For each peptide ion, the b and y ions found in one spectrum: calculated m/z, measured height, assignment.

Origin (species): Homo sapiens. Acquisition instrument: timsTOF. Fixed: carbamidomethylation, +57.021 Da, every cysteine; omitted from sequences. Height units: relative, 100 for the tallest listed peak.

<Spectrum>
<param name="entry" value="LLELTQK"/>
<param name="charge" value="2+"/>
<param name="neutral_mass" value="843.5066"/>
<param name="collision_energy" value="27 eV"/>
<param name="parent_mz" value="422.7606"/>
<mass>275.1714 356.2180 376.2191 489.3031 618.3457 731.4298</mass>
<intensity>100 62 50 20 80 92</intensity>
<annotation>"y2" "b3" "y3" "y4" "y5" "y6"</annotation>
</Spectrum>

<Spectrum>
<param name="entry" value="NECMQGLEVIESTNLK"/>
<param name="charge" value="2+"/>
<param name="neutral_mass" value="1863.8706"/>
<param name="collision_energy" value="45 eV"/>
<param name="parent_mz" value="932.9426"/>
<mass>374.2398 404.1234 535.1639 691.3621 804.4462 903.5146 962.3706 1032.5571 1202.6627</mass>
<intensity>63 98 100 54 57 64 81 49 30</intensity>
<annotation>"y3" "b3" "b4" "y6" "y7" "y8" "b8" "y9" "y11"</annotation>
</Spectrum>

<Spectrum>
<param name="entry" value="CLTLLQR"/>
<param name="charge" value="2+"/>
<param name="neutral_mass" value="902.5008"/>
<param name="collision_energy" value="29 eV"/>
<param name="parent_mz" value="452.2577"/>
<mass>274.1220 303.1775 375.1697 416.2616 529.3456 630.3933 743.4774</mass>
<intensity>27 54 65 100 51 88 27</intensity>
<annotation>"b2" "y2" "b3" "y3" "y4" "y5" "y6"</annotation>
</Spectrum>

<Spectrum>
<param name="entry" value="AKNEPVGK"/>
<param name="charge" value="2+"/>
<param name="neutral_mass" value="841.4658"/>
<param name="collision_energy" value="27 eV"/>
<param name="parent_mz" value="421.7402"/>
<mass>314.1823 400.2554 443.2249 529.2980 643.3409 771.4359</mass>
<intensity>19 100 81 85 52 16</intensity>
<annotation>"b3" "y4" "b4" "y5" "y6" "y7"</annotation>
</Spectrum>

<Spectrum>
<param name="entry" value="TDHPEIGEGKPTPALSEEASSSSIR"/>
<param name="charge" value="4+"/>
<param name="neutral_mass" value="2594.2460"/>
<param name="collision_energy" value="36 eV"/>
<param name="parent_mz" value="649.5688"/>
<mass>354.1408 375.2350 375.6745 451.1936 462.2671 549.2991 580.2361 581.2804 583.2884 631.8042 636.3311 693.3203 707.3682 715.8492 750.3417 766.3835 772.3912 815.9072 830.4310 836.4108 879.3843 880.4285 936.4058 944.9498 965.4534 980.4683 1052.4855 1064.5007 1067.5004 1121.5635 1165.5696 1262.6012</mass>
<intensity>40 44 23 7 52 42 45 9 23 14 100 15 28 19 21 29 17 15 7 21 13 25 4 47 14 13 15 20 2 7 9 13</intensity>
<annotation>"b3" "y3" "b7²⁺" "b4" "y4" "y5" "b5" "b11²⁺" "y11²⁺" "b12²⁺" "y6" "b6" "y7" "b14²⁺" "b7" "y15²⁺" "b15²⁺" "b16²⁺" "y16²⁺" "y8" "b8" "b17²⁺" "b9" "b18²⁺" "y9" "b19²⁺" "y10" "b10" "b21²⁺" "y22²⁺" "y11" "b12"</annotation>
</Spectrum>

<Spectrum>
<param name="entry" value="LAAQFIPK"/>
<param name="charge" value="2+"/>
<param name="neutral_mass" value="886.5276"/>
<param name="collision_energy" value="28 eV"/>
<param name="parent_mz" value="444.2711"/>
<mass>244.1656 357.2496 384.2242 504.3181 531.2925 632.3766 703.4138 774.4509</mass>
<intensity>100 62 70 97 64 44 43 100</intensity>
<annotation>"y2" "y3" "b4" "y4" "b5" "y5" "y6" "y7"</annotation>
</Spectrum>

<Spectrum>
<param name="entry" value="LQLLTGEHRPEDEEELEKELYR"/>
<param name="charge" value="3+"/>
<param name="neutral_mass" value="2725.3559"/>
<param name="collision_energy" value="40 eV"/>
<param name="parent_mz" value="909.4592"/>
<mass>242.1499 355.2340 451.2664 524.7985 569.3657 626.3872 695.3597 708.4039 950.5306 1074.0344 1079.5060 1079.5731 1130.0298 1186.5719 1243.1139 1678.7806</mass>
<intensity>83 98 56 100 58 61 73 55 98 58 55 92 72 24 40 75</intensity>
<annotation>"b2" "b3" "y3" "b9²⁺" "b5" "b6" "b12²⁺" "y5" "y7" "b18²⁺" "y17²⁺" "y8" "y18²⁺" "y19²⁺" "y20²⁺" "y13"</annotation>
</Spectrum>

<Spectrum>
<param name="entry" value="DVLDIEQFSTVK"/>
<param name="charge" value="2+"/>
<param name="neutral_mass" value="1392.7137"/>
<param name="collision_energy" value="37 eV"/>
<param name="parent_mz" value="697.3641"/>
<mass>328.1867 443.2137 581.3293 709.3879 838.4305 951.5146 1066.5415 1179.6256</mass>
<intensity>51 52 52 100 67 67 15 7</intensity>
<annotation>"b3" "b4" "y5" "y6" "y7" "y8" "y9" "y10"</annotation>
</Spectrum>

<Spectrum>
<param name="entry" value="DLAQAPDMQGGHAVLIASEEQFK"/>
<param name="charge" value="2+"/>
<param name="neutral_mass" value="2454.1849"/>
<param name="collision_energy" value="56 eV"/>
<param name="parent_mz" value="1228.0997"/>
<mass>300.1554 428.2140 499.2511 767.3570 838.3941 842.3713 1064.5623 1221.5317 1292.5688</mass>
<intensity>34 75 65 55 100 25 51 40 9</intensity>
<annotation>"b3" "b4" "b5" "y6" "y7" "b8" "y9" "b12" "b13"</annotation>
</Spectrum>

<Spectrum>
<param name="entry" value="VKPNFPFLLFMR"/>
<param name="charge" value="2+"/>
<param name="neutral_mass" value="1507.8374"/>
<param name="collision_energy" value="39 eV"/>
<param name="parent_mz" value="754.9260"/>
<mass>453.2278 679.3960 826.4644 923.5172 1070.5856 1281.6813</mass>
<intensity>70 49 16 100 67 67</intensity>
<annotation>"y3" "y5" "y6" "y7" "y8" "y10"</annotation>
</Spectrum>

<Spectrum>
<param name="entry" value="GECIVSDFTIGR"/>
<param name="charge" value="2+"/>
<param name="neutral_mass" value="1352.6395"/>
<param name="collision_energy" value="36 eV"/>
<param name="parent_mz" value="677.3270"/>
<mass>345.2245 347.1020 446.2722 460.1860 559.2545 593.3406 708.3675 761.3134 795.3995 894.4680 1007.5520 1167.5826</mass>
<intensity>45 10 21 45 35 74 46 38 100 58 60 15</intensity>
<annotation>"y3" "b3" "y4" "b4" "b5" "y5" "y6" "b7" "y7" "y8" "y9" "y10"</annotation>
</Spectrum>

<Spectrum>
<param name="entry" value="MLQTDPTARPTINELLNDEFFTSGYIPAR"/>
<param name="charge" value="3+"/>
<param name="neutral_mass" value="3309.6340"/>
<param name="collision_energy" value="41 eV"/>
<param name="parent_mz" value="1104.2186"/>
<mass>343.2088 373.1904 456.2929 474.2381 589.2650 619.3562 676.3777 686.3178 758.8570 763.4097 784.8905 815.3990 841.4326 858.4026 864.4574 871.9410 897.9745 993.4838 1011.5258 1012.5095 1077.0308 1149.0760 1150.5649 1158.5942 1212.6041 1224.0992 1313.1691 1361.6954 1469.7327</mass>
<intensity>75 32 85 83 91 40 54 9 75 83 100 62 49 44 11 82 72 43 93 51 75 56 62 61 49 64 56 54 50</intensity>
<annotation>"y3" "b3" "y4" "b4" "b5" "y5" "y6" "b6" "y13²⁺" "y7" "b14²⁺" "y14²⁺" "b15²⁺" "b8" "y8" "y15²⁺" "b16²⁺" "y17²⁺" "y9" "b18²⁺" "b19²⁺" "y20²⁺" "b20²⁺" "y10" "b11" "b21²⁺" "y23²⁺" "y24²⁺" "y26²⁺"</annotation>
</Spectrum>